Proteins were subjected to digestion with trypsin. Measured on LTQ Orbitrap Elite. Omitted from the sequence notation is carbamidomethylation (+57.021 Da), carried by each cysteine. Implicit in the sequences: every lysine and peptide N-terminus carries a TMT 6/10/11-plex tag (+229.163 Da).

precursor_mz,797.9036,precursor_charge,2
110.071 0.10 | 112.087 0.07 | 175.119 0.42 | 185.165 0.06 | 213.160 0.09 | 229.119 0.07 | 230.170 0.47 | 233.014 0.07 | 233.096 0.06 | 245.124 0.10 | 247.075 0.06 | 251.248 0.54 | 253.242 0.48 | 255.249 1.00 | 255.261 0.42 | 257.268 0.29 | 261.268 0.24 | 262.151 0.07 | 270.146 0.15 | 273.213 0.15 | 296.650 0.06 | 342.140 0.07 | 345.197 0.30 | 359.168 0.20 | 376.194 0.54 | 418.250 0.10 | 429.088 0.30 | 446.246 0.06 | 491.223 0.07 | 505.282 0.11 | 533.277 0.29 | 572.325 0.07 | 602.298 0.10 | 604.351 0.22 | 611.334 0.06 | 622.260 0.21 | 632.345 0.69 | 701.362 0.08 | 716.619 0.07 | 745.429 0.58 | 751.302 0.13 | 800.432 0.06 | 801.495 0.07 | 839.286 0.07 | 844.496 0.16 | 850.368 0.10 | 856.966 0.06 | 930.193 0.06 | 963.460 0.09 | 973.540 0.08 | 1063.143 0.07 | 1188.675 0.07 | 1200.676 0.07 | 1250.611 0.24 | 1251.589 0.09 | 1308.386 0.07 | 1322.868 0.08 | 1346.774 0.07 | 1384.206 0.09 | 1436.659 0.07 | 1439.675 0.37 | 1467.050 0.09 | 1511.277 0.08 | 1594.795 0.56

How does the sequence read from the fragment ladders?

The 2+ precursor at m/z 797.9036 corresponds to a neutral mass of 1593.793 Da.

y ions: C-terminus first, starting mass water plus a proton (19.018):
y1 175.119: +156.101 = R
y2 262.151: +87.032 = S
y3 376.194: +114.043 = N
y4 491.223: +115.029 = D
y5 622.260: +131.037 = M
y6 751.302: +129.042 = E
y7 850.368: +99.066 = V
y8 963.460: +113.092 = L/I
y? 1250.611: +287.151 = a gap that could be M + R
Remaining mass between the last y ion and MH+: 344.19 = D with the terminal +229.16

From a start of one proton (1.007), the b ions read from the N-terminal end:
b1 345.197: +344.190 = D with the terminal +229.16
b2 446.246: +101.049 = T
b3 533.277: +87.031 = S
b4 632.345: +99.068 = V
b5 745.429: +113.084 = L/I
b6 844.496: +99.067 = V
b7 973.540: +129.044 = E

Peptide: DTSVIVEMDNSR | calculated mass: 1593.787 Da. The ladders do not distinguish L from I.

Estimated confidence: 99%
Annotation:
632.345 b4
745.429 b5
1594.795 p
376.194 y3
230.170 intact tag
175.119 y1
345.197 b1
533.277 b3
1250.611 y11
604.351 a4
622.260 y5
359.168 y3-NH3
844.496 b6
751.302 y6
505.282 a3
418.250 a2
245.124 y2-NH3
850.368 y7
963.460 y8
973.540 b7
491.223 y4
262.151 y2
112.087 Imm-R-NH3
446.246 b2